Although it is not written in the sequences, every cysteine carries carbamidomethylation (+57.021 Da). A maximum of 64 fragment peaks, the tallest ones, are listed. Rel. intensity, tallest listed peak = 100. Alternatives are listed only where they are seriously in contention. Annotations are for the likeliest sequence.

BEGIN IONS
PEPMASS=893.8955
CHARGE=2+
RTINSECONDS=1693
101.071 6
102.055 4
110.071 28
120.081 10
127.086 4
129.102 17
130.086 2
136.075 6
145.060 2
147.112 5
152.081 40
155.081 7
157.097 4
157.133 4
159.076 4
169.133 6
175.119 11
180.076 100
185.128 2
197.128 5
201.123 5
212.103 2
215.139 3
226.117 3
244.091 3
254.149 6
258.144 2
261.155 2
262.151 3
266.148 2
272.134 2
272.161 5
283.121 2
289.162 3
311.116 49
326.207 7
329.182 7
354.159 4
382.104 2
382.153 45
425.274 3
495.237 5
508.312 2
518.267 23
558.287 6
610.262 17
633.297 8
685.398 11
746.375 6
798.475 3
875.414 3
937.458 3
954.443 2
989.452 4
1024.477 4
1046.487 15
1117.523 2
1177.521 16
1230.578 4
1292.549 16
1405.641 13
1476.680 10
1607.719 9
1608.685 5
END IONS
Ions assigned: 180.076 [b1]; 311.116 [b2]; 382.153 [b3]; 152.081 [a1]; 110.071 [imm(H)]; 518.267 [y4]; 610.262 [b5]; 1292.549 [y11]; 1177.521 [y10]; 1046.487 [y9]; 1405.641 [y12]; 175.119 [y1]; 1476.680 [y13]; 1607.719 [y14]; 633.297 [y5]; 746.375 [y6]; 101.071 [imm(Q)]; 495.237 [b4]; 102.055 [imm(E)]; 989.452 [y8]; 354.159 [a3]; 157.133 [int. AL-CO]; 875.414 [y7]; 289.162 [y2]; 244.091 [int. NE]; 272.134 [y2-NH3]; 185.128 [int. AL]; 283.121 [a2]
Candidate: [Acetyl]-HMALDMGNEIDTQNR, probability 99%
PTMs: acetylation on the N-terminus | Chemical formula: C71H115N23O27S2 | Mass error: -0.5 ppm | Bond coverage: 13 of 14 | Protein: Synaptosomal-associated protein 25 (SNAP25, P60880) | Species: Homo sapiens | Observed mass: 1785.776 Da

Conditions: Taxon: Homo sapiens. Conditions of this sample: run type: fraction series; material: post-mortem brain tissue; clinical group: dementia; fraction: ERLIC fraction 12. Proteins were subjected to digestion with trypsin. Precursors were fragmented using HCD.